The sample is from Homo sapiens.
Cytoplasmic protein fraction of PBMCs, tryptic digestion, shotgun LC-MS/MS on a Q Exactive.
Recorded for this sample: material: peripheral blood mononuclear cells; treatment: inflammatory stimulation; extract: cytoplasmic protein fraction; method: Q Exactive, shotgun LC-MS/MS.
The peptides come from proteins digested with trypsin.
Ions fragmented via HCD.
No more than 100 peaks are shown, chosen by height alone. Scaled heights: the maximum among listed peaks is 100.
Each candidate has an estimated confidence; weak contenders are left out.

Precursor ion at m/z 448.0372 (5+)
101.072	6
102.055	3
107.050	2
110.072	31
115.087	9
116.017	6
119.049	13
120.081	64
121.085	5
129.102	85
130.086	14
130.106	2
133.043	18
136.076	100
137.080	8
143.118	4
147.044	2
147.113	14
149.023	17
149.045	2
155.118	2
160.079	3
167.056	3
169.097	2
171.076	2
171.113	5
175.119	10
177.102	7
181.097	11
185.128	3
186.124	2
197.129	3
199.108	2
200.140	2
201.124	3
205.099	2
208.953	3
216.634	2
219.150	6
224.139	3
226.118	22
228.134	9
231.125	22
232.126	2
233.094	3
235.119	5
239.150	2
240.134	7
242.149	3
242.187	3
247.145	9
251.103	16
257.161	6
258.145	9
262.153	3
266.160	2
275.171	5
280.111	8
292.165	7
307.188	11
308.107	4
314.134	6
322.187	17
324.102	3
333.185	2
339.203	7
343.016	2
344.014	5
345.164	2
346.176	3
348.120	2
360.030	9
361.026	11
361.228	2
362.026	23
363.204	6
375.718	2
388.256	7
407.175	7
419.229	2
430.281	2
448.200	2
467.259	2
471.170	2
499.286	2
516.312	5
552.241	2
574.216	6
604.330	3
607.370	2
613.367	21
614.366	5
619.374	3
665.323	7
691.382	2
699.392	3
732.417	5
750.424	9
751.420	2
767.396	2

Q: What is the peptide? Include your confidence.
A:
#1 YKAPTDYC[Carbamidomethyl]FVLKHPQIQK | very high, 99%

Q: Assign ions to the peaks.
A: 147.113 (y1); 275.171 (y2); 388.256 (y3); 516.312 (y4); 613.367 (y5); 307.188 (y5²⁺); 750.424 (y6); 375.718 (y6²⁺); 619.374 (y10²⁺); 699.392 (y11²⁺); 292.165 (b2); 363.204 (b3); 129.102 (y1-H2O); 130.086 (y1-NH3); 257.161 (y2-H2O); 258.145 (y2-NH3); 499.286 (y4-NH3); 346.176 (b3-NH3); 314.134 (int. PTD); 339.203 (int. PQI); 407.175 (int. C[Carbamidomethyl]FV); 467.259 (int. PQIQ); 471.170 (int. YC[Carbamidomethyl]F); 101.072 (Imm-Q); 110.072 (Imm-H); 120.081 (Imm-F); 133.043 (Imm-C(cam)); 136.076 (Imm-Y); 121.085 (Imm-F 13C); 130.106 (y1-H2O 13C); 137.080 (Imm-Y 13C); 614.366 (y5 13C)

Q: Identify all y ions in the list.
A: y1, y2, y3, y4, y5, y6, y10 and y11.

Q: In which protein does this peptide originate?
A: Amyloid beta A4 precursor protein-binding family B member 1-interacting protein (APBB1IP, Q7Z5R6), residues 374 to 391.